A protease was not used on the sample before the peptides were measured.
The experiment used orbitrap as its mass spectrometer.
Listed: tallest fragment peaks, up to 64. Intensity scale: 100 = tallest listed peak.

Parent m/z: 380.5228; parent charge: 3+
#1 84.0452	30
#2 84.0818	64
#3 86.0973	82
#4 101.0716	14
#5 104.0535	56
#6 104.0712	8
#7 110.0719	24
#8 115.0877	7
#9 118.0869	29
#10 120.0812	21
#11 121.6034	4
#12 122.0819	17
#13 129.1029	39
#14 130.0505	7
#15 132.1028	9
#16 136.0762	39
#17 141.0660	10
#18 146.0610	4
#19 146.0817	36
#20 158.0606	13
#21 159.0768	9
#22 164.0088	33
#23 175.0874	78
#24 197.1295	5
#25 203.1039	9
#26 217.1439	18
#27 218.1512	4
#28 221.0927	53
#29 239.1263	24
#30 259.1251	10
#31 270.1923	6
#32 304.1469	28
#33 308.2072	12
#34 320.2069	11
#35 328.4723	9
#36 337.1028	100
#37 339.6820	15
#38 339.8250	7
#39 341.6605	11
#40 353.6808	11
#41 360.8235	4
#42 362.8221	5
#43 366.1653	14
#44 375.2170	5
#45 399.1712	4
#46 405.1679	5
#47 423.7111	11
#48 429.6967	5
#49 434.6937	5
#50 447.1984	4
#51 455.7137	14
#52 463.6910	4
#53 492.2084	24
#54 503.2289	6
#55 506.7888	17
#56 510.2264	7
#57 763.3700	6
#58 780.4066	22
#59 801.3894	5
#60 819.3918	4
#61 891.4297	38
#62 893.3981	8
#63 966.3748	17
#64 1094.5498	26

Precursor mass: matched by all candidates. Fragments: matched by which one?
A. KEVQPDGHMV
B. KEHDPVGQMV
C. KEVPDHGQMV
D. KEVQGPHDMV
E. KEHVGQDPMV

B, i.e. KEHDPVGQMV. The matched b and y ions number 2 for A, 6 for B, 4 for C, 2 for D and 2 for E.

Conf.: 0.99
Identified fragments: 84.0452 immonium E-H2O | 84.0818 immonium K-NH3 | 101.0716 immonium Q | 104.0535 immonium M | 110.0719 immonium H | 118.0869 y1 | 304.1469 b5^2 | 353.6808 b6^2 | 503.2289 b9-NH3^2 | 510.2264 b4 | 763.3700 b7 | 891.4297 b8